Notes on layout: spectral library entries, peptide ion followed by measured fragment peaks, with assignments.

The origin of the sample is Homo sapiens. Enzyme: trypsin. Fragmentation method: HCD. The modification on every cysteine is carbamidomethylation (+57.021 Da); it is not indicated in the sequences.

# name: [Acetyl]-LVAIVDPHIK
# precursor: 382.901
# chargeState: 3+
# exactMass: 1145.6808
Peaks
110.071 : 8 = imm. H
114.091 : 8
120.081 : 2
128.107 : 100 = a1
129.102 : 4 = y1-H2O
130.085 : 5 = y1-NH3
143.118 : 6 = int(VA-CO)
147.113 : 8 = y1
157.133 : 55 = int(AI-CO)
166.061 : 7
171.113 : 10 = int(VA)
175.119 : 2
181.170 : 3
185.128 : 20 = int(AI)
185.164 : 6 = int(IV-CO)
187.107 : 3 = int(VD-CO)
199.131 : 4 = y3^2
199.180 : 2
206.151 : 3
207.124 : 5 = int(PH-CO)
209.165 : 4
213.124 : 2
213.159 : 4 = int(IV)
215.103 : 3 = int(VD)
223.155 : 7 = int(HI-CO)
227.175 : 49 = a2
235.119 : 37 = int(PH)
237.159 : 2 = b2-H2O
247.658 : 50 = y4^2
251.150 : 16 = int(HI)
255.170 : 31 = b2
260.197 : 10 = y2
284.197 : 4 = int(VAI)
326.207 : 53 = b3
328.186 : 3 = int(IVD)
348.202 : 10 = int(PHI)
350.147 : 5 = int(DPH)
354.704 : 3 = y6^2
397.256 : 25 = y3
399.221 : 1 = int(AIVD)
411.296 : 3 = a4
421.220 : 2
439.290 : 7 = b4
449.213 : 6 = int(VDPH)
457.239 : 5
463.228 : 3 = int(DPHI)
464.923 : 1
476.296 : 2 = y4-H2O
494.308 : 79 = y4
534.305 : 2
547.571 : 1
562.299 : 5
591.323 : 2 = y5-H2O
609.335 : 19 = y5
619.315 : 2
633.329 : 1
708.403 : 33 = y6
718.387 : 2
778.627 : 1
821.491 : 7 = y7
836.925 : 2
892.521 : 5 = y8
1025.944 : 1
1064.602 : 1
Chance of being right: 0.99

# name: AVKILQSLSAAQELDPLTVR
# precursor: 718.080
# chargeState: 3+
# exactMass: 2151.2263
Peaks
120.081 : 4
129.103 : 12
143.118 : 3 = a2
169.098 : 3
171.114 : 2 = b2
173.129 : 4 = int(SL-CO)
175.120 : 7 = y1
183.077 : 2
183.150 : 3 = int(PL-CO)
197.093 : 3
200.103 : 6 = int(AQ)
201.124 : 3 = int(SL)
211.145 : 2 = int(PL)
214.119 : 12
230.114 : 2 = int(SAA)
240.099 : 2 = int(QE-H2O)
241.082 : 2
242.151 : 2 = int(LQ)
258.109 : 4 = int(QE)
258.146 : 2
270.145 : 2
274.188 : 3 = y2
293.190 : 4 = y5^2
294.182 : 2 = int(PLT-H2O)
312.193 : 2 = int(PLT)
316.166 : 2
329.147 : 3 = int(AQE)
341.183 : 2
355.273 : 2 = int(KIL)
375.236 : 6 = y3
394.286 : 2 = b4-H2O
412.295 : 5 = b4
461.792 : 2 = b9-H2O^2
468.207 : 2
483.331 : 3 = int(KILQ)
488.321 : 4 = y4
525.381 : 4 = b5
526.791 : 4 = y9-H2O^2
539.333 : 10
567.364 : 2 = y5-H2O
568.349 : 3 = y5-NH3
570.361 : 2
585.374 : 100 = y5
653.439 : 4 = b6
683.457 : 2
700.402 : 16 = y6
740.466 : 4 = b7
770.483 : 2
813.486 : 14 = y7
825.512 : 3
841.518 : 2
853.562 : 2 = b8
894.488 : 2
894.986 : 5
922.573 : 2 = b9-H2O
924.524 : 2 = y8-H2O
942.529 : 11 = y8
1011.626 : 3 = b10
1043.632 : 3
1053.563 : 4 = y9-NH3
1070.590 : 5 = y9
1082.661 : 2 = b11
1130.644 : 3
1141.625 : 2 = y10
Chance of being right: 0.90